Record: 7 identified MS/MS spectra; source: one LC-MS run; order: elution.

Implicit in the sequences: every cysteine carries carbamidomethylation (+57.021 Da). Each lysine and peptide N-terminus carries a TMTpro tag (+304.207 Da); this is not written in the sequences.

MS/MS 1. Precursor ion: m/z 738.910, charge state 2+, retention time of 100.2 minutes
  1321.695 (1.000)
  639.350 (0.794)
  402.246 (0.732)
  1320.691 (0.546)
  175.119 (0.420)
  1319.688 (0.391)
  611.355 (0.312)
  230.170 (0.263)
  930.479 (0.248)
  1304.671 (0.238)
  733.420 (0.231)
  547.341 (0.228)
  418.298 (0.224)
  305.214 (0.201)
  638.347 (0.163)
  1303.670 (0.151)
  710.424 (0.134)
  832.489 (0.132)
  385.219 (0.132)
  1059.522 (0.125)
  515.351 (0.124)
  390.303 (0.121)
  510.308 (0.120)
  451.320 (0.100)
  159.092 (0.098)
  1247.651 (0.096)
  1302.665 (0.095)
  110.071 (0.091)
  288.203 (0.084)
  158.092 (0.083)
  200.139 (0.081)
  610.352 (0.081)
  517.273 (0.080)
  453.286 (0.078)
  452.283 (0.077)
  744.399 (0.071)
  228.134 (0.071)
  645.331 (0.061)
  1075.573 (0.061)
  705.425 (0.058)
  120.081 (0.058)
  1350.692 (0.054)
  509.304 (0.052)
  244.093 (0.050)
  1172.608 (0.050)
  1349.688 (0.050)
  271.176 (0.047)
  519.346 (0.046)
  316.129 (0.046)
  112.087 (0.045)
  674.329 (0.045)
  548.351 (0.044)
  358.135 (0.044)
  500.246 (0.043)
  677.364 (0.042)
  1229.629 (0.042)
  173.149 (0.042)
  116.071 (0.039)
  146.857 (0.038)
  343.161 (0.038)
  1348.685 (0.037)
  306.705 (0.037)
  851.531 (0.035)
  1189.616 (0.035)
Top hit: LEWVQDNIR
Confidence: very high, 99%
Identified fragments:
402.25: y3
175.12: y1
930.48: y7
733.42: b3
547.34: b2
418.30: b1
305.21: cleaved tag
832.49: b4
385.22: y3-NH3
1059.52: y8
390.30: a1
159.09: imm(W)
288.20: y2
158.09: y1-NH3
517.27: y4
744.40: y6
645.33: y5
1075.57: b6
705.43: a3
271.18: y2-NH3
519.35: a2
112.09: imm(R-NH3)
358.14: int. QDN
500.25: y4-NH3
343.16: int. VQD
1189.62: b7

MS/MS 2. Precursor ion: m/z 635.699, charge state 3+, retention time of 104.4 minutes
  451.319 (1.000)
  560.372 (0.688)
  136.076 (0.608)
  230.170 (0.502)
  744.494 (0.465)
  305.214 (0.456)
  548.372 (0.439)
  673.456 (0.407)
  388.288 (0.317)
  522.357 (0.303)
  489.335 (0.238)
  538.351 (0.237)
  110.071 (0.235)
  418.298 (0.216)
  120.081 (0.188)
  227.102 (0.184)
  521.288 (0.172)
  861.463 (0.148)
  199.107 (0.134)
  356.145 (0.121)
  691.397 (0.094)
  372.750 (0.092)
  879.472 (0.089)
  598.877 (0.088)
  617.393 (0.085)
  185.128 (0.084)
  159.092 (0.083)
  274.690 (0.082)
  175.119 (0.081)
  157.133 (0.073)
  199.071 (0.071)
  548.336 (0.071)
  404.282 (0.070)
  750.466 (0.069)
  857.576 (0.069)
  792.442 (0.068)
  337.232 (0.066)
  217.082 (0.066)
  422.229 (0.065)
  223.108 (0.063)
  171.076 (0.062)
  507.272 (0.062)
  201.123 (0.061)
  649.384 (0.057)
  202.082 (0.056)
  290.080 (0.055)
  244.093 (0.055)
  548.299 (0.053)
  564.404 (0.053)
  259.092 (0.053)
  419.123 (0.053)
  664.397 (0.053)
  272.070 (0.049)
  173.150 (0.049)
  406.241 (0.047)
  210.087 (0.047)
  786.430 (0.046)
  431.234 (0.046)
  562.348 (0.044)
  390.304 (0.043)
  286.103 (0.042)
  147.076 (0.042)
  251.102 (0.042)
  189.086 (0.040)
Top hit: TDLGTSYLDIAK
Confidence: very high, 99%
Identified fragments:
451.32: y1
136.08: imm(Y)
305.21: cleaved tag
522.36: y2
521.29: b2
861.46: b6-H2O
691.40: b4
879.47: b6
750.47: y4
792.44: b5

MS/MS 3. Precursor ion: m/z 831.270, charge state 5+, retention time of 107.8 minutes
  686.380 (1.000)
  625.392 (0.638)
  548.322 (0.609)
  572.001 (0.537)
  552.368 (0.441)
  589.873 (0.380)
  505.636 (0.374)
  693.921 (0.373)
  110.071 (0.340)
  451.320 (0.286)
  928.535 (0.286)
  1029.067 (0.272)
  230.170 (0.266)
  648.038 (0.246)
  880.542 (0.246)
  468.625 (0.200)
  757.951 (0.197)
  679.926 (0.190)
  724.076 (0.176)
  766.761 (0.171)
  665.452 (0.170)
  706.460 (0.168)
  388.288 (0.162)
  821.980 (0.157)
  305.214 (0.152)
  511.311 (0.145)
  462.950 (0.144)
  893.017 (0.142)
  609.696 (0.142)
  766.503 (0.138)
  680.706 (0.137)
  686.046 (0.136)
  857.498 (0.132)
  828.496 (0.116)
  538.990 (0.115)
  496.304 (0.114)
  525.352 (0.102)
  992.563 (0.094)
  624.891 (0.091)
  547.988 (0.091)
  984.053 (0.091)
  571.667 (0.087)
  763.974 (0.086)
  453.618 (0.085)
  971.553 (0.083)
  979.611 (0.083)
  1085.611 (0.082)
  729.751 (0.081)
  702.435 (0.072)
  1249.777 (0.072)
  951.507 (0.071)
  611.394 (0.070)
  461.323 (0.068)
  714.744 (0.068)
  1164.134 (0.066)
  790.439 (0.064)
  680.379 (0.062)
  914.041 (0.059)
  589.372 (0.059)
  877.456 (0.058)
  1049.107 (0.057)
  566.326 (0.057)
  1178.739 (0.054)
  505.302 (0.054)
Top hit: KALQEAHQQALDDLQAEEDKVNSLNK
Confidence: very high, 99%
Identified fragments:
686.38: b13³⁺
625.39: b6²⁺
548.32: b9³⁺
572.00: b10³⁺
589.87: b5²⁺
505.64: b8³⁺
693.92: b7²⁺
110.07: imm(H)
451.32: y1
1029.07: b13²⁺
648.04: b12³⁺
757.95: b8²⁺
724.08: b14³⁺
766.76: b15³⁺
821.98: b9²⁺
305.21: cleaved tag
462.95: b7³⁺
609.70: b11³⁺
857.50: b10²⁺
525.35: b4²⁺
971.55: b12²⁺
1085.61: b14²⁺
1249.78: b6
461.32: b3²⁺
790.44: b16³⁺
914.04: b11²⁺
1178.74: b5

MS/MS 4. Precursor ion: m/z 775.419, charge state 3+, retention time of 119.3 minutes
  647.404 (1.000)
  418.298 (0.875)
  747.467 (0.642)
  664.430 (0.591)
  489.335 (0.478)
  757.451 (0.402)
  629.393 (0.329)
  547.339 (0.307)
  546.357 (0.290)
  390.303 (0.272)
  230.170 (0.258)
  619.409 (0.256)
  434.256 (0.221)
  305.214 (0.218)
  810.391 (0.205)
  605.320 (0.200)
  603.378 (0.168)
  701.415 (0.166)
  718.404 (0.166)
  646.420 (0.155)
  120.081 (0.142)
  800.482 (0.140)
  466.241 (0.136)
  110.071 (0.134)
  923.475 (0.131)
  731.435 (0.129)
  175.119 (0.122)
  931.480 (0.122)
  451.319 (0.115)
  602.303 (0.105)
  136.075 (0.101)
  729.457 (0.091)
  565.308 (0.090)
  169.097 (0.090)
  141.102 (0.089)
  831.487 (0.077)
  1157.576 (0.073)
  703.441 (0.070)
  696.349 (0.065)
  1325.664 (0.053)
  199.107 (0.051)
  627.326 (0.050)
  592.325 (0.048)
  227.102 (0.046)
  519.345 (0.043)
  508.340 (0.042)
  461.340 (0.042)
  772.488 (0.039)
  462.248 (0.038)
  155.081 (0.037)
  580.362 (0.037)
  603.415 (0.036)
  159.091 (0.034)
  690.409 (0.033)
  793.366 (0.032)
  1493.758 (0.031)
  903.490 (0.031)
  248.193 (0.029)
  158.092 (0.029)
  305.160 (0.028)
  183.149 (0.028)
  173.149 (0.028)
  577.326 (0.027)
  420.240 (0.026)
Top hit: DGQLLPAPAPEPSCLWLR
Confidence: high, 90%
Identified fragments:
305.21: cleaved tag
605.32: b3
718.40: b4
466.24: y7²⁺
175.12: y1
931.48: y7
831.49: b5
1157.58: y9
1325.66: y11
159.09: imm(W)
690.41: a4
1493.76: y13
158.09: y1-NH3
577.33: a3
420.24: b1

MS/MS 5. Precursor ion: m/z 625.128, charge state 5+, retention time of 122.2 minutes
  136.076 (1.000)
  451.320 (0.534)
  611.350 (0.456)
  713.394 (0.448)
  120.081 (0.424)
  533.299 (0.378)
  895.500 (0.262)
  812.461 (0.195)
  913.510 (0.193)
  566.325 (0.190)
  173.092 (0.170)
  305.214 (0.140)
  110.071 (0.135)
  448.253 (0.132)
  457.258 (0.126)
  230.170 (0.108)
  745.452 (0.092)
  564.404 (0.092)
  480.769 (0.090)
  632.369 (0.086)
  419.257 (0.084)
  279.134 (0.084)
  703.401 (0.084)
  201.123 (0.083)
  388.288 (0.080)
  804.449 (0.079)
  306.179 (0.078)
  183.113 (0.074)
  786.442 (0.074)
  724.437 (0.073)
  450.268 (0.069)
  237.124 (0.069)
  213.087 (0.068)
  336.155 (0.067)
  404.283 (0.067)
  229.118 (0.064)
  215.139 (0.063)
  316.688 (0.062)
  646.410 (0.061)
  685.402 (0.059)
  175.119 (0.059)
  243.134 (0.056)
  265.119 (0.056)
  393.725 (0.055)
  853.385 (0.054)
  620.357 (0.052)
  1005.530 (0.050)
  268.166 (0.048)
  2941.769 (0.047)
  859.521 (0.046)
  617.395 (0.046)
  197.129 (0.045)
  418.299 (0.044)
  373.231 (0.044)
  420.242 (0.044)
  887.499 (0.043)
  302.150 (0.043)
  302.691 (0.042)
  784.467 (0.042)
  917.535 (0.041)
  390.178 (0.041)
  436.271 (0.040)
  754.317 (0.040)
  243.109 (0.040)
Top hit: NNVATLVFNQVDINDSGEYICK
Confidence: high, 90%
Identified fragments:
136.08: imm(Y)
451.32: y1
611.35: y2
120.08: imm(F)
533.30: b2
173.09: int. AT
305.21: cleaved tag
632.37: b3
419.26: b1
703.40: b4
201.12: int. DI-CO
804.45: b5
306.18: y2²⁺
786.44: b5-H2O
724.44: y3
229.12: int. DI
215.14: int. TL
685.40: b4-H2O
197.13: int. TL-H2O
887.50: y4
917.54: b6
390.18: int. FNQ
243.11: int. NQ

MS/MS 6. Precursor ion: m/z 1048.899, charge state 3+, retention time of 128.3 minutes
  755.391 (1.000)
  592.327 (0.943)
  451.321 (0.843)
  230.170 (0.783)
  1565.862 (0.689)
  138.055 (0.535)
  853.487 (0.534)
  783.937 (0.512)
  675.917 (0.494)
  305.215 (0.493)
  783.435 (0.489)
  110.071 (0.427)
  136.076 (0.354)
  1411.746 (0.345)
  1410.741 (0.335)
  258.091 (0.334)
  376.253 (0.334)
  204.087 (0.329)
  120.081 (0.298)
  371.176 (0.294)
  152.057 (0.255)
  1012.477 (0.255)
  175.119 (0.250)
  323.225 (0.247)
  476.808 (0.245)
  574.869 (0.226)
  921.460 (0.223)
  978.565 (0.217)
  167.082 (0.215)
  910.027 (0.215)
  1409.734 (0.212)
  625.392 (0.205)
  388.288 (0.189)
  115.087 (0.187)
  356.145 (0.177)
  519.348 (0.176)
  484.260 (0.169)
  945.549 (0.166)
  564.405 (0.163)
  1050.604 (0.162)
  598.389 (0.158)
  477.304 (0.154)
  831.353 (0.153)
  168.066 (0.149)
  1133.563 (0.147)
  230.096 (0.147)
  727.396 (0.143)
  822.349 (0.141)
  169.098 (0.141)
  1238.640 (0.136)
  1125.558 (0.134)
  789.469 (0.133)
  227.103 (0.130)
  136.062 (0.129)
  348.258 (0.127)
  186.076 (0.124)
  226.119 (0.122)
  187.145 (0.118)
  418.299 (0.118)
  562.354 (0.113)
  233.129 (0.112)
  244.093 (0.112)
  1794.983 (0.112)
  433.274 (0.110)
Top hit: ATDYPCLLILDPQNEFETLRK
Confidence: high, 90%
Identified fragments:
755.39: b4
592.33: b3
451.32: y1
1565.86: y10
783.94: y10²⁺ iso1
305.22: cleaved tag
783.44: y10²⁺
136.08: imm(Y)
376.25: b1
120.08: imm(F)
371.18: int. PCL
1012.48: b6
484.26: int. PCLL
477.30: b2
727.40: a4
1238.64: b8
1125.56: b7
348.26: a1

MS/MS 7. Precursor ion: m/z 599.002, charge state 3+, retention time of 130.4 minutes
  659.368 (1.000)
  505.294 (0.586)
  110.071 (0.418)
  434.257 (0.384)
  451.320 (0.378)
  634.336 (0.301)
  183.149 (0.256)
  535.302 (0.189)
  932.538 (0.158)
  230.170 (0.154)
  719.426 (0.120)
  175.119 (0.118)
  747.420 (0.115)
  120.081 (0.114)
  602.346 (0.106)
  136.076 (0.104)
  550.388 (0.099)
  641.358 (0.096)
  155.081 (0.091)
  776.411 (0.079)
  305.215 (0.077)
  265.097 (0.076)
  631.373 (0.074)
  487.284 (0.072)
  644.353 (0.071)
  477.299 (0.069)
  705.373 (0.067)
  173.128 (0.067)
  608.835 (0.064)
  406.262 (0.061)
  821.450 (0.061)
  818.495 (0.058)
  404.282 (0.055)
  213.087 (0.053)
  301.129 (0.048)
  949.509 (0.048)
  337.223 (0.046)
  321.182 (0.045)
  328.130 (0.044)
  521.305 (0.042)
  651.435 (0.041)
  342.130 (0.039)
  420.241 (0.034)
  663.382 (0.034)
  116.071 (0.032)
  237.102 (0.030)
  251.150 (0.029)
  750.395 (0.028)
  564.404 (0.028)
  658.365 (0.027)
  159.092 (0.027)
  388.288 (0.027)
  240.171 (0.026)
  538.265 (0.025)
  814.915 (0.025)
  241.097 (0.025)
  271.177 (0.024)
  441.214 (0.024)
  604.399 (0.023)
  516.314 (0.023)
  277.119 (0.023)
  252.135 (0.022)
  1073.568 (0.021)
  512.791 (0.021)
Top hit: DVDLVQSAFEVLR
Confidence: high, 90%
Identified fragments:
634.34: b3
175.12: y1
747.42: b4
120.08: imm(F)
305.22: cleaved tag
821.45: y7
949.51: y8
420.24: b1
663.38: y5
271.18: y2-NH3
516.31: y4
Probable co-eluting peptide: VSLDVNHFAPDELTVK, 4+, precursor 598.84. Ions: y1 451.32, y2 550.39, b3 604.40, y3 651.44, b4 719.43, b5 818.50, b6 932.54

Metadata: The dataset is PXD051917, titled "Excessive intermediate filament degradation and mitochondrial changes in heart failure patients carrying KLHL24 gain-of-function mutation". The sample analysed here came from Homo sapiens. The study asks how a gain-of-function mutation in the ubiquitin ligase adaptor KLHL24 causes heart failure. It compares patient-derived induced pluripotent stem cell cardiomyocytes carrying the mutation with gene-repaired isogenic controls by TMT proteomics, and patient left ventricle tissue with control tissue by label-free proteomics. The sample was digested using trypsin. Acquisition: HCD on Orbitrap Exploris 480.